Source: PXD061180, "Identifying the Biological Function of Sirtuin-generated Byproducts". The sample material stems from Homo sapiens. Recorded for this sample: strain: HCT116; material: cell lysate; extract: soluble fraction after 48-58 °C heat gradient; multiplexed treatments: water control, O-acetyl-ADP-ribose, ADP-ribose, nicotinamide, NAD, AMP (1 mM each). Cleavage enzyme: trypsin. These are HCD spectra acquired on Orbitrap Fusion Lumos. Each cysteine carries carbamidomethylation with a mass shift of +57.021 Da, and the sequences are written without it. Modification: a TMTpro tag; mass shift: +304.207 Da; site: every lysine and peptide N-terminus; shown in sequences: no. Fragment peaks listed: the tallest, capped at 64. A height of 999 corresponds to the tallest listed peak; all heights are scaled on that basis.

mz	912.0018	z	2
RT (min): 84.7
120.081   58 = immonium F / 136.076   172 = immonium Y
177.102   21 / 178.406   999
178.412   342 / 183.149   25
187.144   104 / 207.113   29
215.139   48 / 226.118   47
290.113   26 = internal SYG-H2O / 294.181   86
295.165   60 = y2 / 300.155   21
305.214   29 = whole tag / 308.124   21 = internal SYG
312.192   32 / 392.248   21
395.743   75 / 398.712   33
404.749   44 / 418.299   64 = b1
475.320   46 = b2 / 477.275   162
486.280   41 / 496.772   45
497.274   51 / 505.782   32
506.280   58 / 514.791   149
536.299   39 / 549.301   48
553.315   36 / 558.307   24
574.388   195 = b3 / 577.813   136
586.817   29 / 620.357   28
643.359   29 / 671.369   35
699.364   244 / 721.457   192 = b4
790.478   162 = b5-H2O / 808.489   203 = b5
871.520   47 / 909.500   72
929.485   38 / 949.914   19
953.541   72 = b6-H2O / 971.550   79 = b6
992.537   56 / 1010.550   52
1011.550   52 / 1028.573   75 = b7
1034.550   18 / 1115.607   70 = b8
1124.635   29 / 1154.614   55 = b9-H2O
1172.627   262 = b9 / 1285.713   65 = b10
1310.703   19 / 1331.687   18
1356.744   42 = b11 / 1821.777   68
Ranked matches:
  IGVFSYGSGLAATLY [0.99]
Mods: only the fixed ones
Formula: C80[13C]7H132N16[15N]2O24
Theoretical neutral mass: 1821.9837 Da
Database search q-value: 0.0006
Source protein: Hydroxymethylglutaryl-CoA synthase, cytoplasmic (HMGCS1, Q01581)
Position in protein: 370-384
Cleavage: one end was not made by the enzyme
Order taken from the database: A12-T13, L14-Y15